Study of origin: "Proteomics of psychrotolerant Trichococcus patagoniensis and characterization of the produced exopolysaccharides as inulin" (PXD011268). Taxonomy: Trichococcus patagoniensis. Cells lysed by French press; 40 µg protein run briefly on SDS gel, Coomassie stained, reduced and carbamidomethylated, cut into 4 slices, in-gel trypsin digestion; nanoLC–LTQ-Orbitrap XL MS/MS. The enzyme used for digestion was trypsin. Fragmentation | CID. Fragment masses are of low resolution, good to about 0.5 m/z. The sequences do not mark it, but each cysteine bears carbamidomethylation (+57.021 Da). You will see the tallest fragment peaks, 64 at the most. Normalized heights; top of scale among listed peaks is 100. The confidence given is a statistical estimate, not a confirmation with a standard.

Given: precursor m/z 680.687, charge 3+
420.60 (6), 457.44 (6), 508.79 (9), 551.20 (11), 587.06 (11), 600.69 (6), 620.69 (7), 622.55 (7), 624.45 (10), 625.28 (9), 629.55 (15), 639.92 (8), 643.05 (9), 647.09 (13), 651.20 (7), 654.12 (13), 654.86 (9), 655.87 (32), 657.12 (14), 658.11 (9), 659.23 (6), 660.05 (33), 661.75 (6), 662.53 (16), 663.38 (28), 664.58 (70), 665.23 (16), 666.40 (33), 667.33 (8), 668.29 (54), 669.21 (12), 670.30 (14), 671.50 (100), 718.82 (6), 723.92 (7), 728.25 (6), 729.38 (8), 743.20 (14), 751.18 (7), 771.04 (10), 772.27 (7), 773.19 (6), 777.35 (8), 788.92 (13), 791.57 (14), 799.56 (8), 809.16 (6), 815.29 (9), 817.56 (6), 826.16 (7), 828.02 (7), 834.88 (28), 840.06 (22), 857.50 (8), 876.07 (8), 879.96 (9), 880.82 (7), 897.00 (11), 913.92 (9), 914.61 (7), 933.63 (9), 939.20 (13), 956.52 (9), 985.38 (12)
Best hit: TNRPAQATSQAGQNRPNTK (almost certain, 99%)
Modified residues: none
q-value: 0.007
Protein match: Translation initiation factor IF-2 (infB, A0A2T5IKA0)
Protein positions: 129-147
Organism: Trichococcus patagoniensis
Termini: one end was not made by the enzyme
Ions assigned: 668.29 (b6), 834.88 (y16^2+), 840.06 (b16^2+), 791.57 (b15^2+), 669.21 (b6 13C), 985.38 (y9), 897.00 (b17^2+), 729.38 (y6), 857.50 (y7), 600.69 (y11^2+)